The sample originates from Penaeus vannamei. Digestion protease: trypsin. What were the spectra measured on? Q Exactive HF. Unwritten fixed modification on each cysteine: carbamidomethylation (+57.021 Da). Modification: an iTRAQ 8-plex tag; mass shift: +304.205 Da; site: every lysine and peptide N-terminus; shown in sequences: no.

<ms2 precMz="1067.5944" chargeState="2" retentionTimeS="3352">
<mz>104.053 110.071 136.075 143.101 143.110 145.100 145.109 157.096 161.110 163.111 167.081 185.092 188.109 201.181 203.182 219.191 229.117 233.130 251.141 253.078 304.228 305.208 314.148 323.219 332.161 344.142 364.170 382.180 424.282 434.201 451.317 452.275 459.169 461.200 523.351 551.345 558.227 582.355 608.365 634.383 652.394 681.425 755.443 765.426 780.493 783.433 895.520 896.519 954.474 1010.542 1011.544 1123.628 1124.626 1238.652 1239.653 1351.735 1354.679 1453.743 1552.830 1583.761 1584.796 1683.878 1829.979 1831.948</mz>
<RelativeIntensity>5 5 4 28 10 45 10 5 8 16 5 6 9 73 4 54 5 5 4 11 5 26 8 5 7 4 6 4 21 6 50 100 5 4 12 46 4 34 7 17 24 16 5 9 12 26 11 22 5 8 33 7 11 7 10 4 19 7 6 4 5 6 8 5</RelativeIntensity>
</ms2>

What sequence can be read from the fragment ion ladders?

The precursor's neutral mass is 2133.174 Da, given m/z 1067.5944 and charge 2+.

For the y series, read from the C-terminus and start from water plus a proton (19.018):
y1 451.317: +432.299 = K(+304.21)
y2 582.355: +131.038 = M
y3 681.425: +99.070 = V
y4 780.493: +99.068 = V
y5 895.520: +115.027 = D
y6 1010.542: +115.022 = D
y7 1123.628: +113.086 = L/I
y8 1238.652: +115.024 = D
y9 1351.735: +113.083 = L/I
Taking the last y ion from MH+ leaves 782.45 = residues not identified by this step

b series, read from the N-terminus, beginning at a proton (1.007):
b1 452.275: +451.268 = F with the terminal +304.21
b2 551.345: +99.070 = V
b3 652.394: +101.049 = T
b4 783.433: +131.039 = M
b5 896.519: +113.086 = L/I
b6 1011.544: +115.025 = D
b7 1124.626: +113.082 = L/I
b8 1239.653: +115.027 = D
b9 1354.679: +115.026 = D
b10 1453.743: +99.064 = V
From the end of the b ladder to the whole peptide (MH+, less water): 662.43 = residues not identified by this step

The peptide FVTMIDIDDVVMK is the match, with a theoretical mass of 2133.168 Da. The mass differences alone cannot distinguish L from I.

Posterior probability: 99%
Identified fragments: y1 451.317; y2 582.355; y3 681.425; y4 780.493; y5 895.520; y6 1010.542; y7 1123.628; y8 1238.652; y9 1351.735; b1 452.275; b2 551.345; b3 652.394; b4 783.433; b5 896.519; b6 1011.544; b7 1124.626; b8 1239.653; b9 1354.679; b10 1453.743; b3-H2O 634.383; b4-H2O 765.426; a1 424.282; a2 523.351; a4 755.443; internal ID 229.117; internal VTM 332.161; internal DID 344.142; internal DIDD 459.169; Imm-M 104.053; cleaved tag 305.208